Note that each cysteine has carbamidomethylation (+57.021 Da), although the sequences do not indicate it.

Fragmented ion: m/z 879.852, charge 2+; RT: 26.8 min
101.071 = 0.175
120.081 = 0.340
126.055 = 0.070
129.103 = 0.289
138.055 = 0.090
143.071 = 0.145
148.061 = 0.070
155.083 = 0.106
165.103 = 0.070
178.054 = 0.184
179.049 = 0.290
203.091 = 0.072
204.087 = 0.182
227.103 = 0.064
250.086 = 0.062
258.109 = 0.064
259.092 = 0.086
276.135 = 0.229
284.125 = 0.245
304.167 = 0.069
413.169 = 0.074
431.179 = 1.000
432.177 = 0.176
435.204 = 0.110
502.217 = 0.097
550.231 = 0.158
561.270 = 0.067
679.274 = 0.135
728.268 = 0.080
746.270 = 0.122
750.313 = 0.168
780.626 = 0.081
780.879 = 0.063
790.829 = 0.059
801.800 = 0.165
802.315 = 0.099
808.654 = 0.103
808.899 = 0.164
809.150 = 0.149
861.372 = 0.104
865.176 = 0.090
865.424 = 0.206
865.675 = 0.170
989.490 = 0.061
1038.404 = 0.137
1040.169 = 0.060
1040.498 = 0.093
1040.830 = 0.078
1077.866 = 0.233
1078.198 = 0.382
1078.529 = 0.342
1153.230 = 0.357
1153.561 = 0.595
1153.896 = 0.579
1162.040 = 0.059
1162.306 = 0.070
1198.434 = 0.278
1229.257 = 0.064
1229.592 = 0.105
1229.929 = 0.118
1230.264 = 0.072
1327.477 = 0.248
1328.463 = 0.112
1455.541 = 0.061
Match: GVFQECCQAEDKGAC (confident, 99%)
Mods: only the fixed ones; Monoisotopic mass: 1757.6807 Da; Bond coverage: 11 of 14; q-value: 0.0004; Protein match: Albumin (ALB, P02769); Residues: 186-200; Species: Bos taurus; Observed mass: 1757.689 Da; Order taken from the database: G1-V2, C7-Q8, K12-G13
Annotated peaks: 101.07 = imm. Q, 120.08 = imm. F, 129.10 = a2, 179.05 = y1, 250.09 = y2, 304.17 = b3, 431.18 = y8-NH3++, 435.20 = y4, 550.23 = y5, 561.27 = b5, 679.27 = y6, 728.27 = y12++, 750.31 = y7, 790.83 = b14++, 801.80 = y13++, 1038.40 = y9, 1198.43 = y10, 1327.48 = y11, 1455.54 = y12

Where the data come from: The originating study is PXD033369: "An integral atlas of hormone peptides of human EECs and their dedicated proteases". Species of origin: Homo sapiens. Recorded for this sample: genotype: wild type. No enzymatic digestion preceded the measurement of these peptides. The experiment used Orbitrap Exploris 480 as its mass spectrometer.